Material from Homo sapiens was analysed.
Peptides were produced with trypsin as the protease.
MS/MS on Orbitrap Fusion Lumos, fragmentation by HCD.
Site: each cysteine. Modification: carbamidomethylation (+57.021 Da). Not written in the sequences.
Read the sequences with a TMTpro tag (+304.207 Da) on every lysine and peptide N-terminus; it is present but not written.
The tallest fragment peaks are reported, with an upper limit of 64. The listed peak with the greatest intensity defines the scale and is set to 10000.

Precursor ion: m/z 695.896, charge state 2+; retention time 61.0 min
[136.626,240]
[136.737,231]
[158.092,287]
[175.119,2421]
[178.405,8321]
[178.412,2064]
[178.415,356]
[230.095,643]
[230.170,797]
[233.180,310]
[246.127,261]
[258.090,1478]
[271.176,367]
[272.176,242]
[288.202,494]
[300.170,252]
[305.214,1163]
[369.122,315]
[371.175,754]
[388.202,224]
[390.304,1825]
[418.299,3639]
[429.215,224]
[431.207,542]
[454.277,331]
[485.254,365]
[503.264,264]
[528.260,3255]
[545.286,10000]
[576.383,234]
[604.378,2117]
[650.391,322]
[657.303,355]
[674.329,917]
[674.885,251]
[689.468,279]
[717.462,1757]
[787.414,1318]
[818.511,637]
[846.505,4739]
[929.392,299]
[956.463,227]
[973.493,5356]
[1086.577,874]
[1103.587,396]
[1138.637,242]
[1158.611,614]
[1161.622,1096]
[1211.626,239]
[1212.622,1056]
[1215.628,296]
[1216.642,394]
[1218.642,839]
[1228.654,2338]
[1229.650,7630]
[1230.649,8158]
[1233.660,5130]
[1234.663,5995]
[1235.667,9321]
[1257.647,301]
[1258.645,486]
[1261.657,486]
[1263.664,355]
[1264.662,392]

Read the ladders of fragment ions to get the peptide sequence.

The neutral mass is 1389.777 Da for the 2+ precursor at m/z 695.896.

y fragments, read from the C-terminus, starting with one water and one proton (19.018):
y1 175.119: +156.101 = R
y2 288.202: +113.083 = L/I
y4 545.286: +257.084 = a gap that may be C(+57.02) + P, or E + Q (this step gives no order)
y5 674.329: +129.043 = E
y6 787.414: +113.085 = L/I
y7 973.493: +186.079 = W
Intact peptide (MH+) less the final y ion: 417.29 = L/I with the terminal +304.21

Starting from a proton (1.007), the b series reads from the N-terminus:
b1 418.299: +417.292 = L/I with the terminal +304.21
b2 604.378: +186.079 = W
b3 717.462: +113.084 = L/I
b4 846.505: +129.043 = E
b6 1103.587: +257.082 = a gap that may be C(+57.02) + P, or E + Q (this step gives no order)
From the final b ion to the full peptide (MH+, water subtracted): 269.19 = a gap that may be L/I + R (this step gives no order)

What the steps support is LWLE[257.082 Da]LR; they leave the rest open. I and L are not distinguished.

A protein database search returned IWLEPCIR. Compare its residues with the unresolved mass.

Gap 257.082 -> PC(cam) (257.083)
The peptide's calculated mass is 1389.776 Da.

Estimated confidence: 0.99
What each peak is: 175.119 y1, 288.202 y2, 545.286 y4, 674.329 y5, 787.414 y6, 973.493 y7, 418.299 b1, 604.378 b2, 717.462 b3, 846.505 b4, 1103.587 b6, 158.092 y1-NH3, 271.176 y2-NH3, 431.207 y3-NH3, 528.260 y4-NH3, 657.303 y5-NH3, 956.463 y7-NH3, 390.304 a1, 576.383 a2, 689.468 a3, 818.511 a4, 371.175 internal PCI, 429.215 internal WLE, 305.214 tag ion